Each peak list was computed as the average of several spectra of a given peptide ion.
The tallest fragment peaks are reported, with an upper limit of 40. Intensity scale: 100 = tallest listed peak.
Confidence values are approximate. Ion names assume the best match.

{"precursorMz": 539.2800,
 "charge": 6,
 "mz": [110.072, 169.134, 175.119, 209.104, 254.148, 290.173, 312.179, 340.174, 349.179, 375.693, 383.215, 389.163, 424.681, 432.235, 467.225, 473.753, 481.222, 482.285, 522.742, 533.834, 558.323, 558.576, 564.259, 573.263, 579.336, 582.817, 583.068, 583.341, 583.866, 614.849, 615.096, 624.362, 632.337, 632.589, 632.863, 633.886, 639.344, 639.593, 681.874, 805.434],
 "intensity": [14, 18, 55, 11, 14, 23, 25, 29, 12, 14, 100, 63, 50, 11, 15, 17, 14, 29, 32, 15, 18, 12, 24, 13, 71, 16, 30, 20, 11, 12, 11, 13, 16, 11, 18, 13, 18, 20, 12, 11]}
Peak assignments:
mz,ion
110.072,immonium H
175.119,y1
209.104,int(AH)
254.148,b3-98^2
290.173,y5^2
312.179,y2
340.174,b5-98^2
375.693,b6-98^2
383.215,y3
389.163,b5^2
424.681,b6^2
432.235,b7-98^2
481.222,b7^2
482.285,y4
522.742,b8-18^2
573.263,b9-18^2
579.336,y5
582.817,b10-98^2
805.434,y7
Assignment: (itraq4)-HRS(ph)GDALTTVVVK(itraq4)QERLS(ph)PEPVAHR
Confidence: 85%
Close rivals: (itraq4)-HRS(ph)GDALT(ph)TVVVK(itraq4)QERLSPEPVAHR (5%); (itraq4)-HRS(ph)GDALTT(ph)VVVK(itraq4)QERLSPEPVAHR (5%)
Mods: an iTRAQ 4-plex tag on the N-terminus, phosphorylation on S3, an iTRAQ 4-plex tag on K13 and phosphorylation on S18 | Molecular formula: C127[13C]6H226N42[15N]2O45P2 | Share of listed intensity explained: 64% | Bonds covered: 9 of 24 | Order taken from the database: H1-D5, T8-S18, P19-E20

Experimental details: The sample was taken from Mus musculus. Method used for fragmentation: HCD.